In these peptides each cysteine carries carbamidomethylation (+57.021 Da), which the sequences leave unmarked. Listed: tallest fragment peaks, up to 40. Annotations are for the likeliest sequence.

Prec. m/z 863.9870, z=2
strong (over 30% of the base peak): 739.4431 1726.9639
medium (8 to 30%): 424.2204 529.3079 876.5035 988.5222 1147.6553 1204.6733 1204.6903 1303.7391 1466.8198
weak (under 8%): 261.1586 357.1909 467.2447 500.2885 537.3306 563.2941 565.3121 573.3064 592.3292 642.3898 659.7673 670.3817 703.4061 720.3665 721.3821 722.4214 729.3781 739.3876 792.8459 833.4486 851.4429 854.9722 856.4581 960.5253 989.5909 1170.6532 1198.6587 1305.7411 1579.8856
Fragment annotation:
261.1586  b2
424.2204  b3
529.3079  y5
642.3898  y6
720.3665  b7-H2O
722.4214  y7-NH3
739.4431  y7
833.4486  b8-H2O
854.9722  p-H2O^2
876.5035  y8
960.5253  a9
988.5222  b9
989.5909  y9
1147.6553  y11
1198.6587  b11
1204.6733  y12
1303.7391  y13
1466.8198  y14
1579.8856  y15
1726.9639  p
Peptide: FLYVGGTLHPLPSGLR, probability 99%
Mods: none
Molecular formula: C82H127N21O20
Mass error: +1.6 ppm
Share of listed intensity explained: 82%
Bond coverage: 10 of 15
Source protein: Protoporphyrinogen oxidase (Ppox, P51175)
Position in protein: 98-113
Species: Mus musculus

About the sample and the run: organism=Mus musculus. Sample details: material: sperm from caudal epididymis; time: 8 weeks old; multiplexed genotypes: Tmem232 knockout and wild type. Protease used: trypsin. For these measurements the instrument was timsTOF Pro. Processing: isotope clusters collapsed and converted to charge 1; other peaks left as measured.